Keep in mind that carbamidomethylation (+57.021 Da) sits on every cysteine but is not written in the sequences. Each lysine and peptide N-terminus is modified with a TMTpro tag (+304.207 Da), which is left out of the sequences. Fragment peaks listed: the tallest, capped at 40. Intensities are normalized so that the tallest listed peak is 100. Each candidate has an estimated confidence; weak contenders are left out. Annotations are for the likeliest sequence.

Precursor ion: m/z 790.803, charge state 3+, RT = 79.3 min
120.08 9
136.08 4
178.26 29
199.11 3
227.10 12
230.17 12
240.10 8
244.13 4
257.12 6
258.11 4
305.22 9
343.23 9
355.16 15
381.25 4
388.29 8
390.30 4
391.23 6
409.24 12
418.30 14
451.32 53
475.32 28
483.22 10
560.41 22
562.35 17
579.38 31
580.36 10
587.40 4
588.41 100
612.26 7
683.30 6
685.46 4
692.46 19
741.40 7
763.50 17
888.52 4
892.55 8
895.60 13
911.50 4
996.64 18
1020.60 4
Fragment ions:
- 451.32: y1 +K
- 579.38: y2 +Q
- 692.46: y3 +L
- 763.50: y4 +A
- 892.55: y5 +E
- 1020.60: y6 +Q
- 418.30: b1 +L
- 475.32: b2 +G
- 588.41: b3 +L
- 685.46: b4 +P
- 895.60: b6 +PL
- 996.64: b7 +T
- 562.35: y2-17
- 390.30: a1
- 560.41: a3
- 199.11: int(TP)
- 227.10: int(PE)
- 240.10: int(EQ-18)
- 257.12: int(QQ)
- 258.11: int(EQ)
- 355.16: int(PEQ)
- 409.24: int(PPLT)
- 483.22: int(PEQQ)
- 612.26: int(PEQQE)
- 683.30: int(PEQQEA)
- 305.22: cleaved tag
Putative peptide: LGLPPLTPEQQEALQK [firm, 99%]
PTMs: only the fixed ones
Formula: C95[13C]14H182N22[15N]4O31
Explained intensity: 80%
Backbone bonds with an ion: 12 of 15
Protein: Poly(U)-binding-splicing factor PUF60 (Puf60, Q3UEB3)
Position in protein: 59-74
Taxon: Mus musculus
Order not shown by the fragments: P5-L6, P8-Q10

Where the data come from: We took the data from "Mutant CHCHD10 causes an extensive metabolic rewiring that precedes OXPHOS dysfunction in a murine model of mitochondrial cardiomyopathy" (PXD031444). The sample was taken from Mus musculus. The sample: material: heart. Digest: trypsin. Fragment spectra were generated by HCD and measured on Orbitrap Fusion Lumos.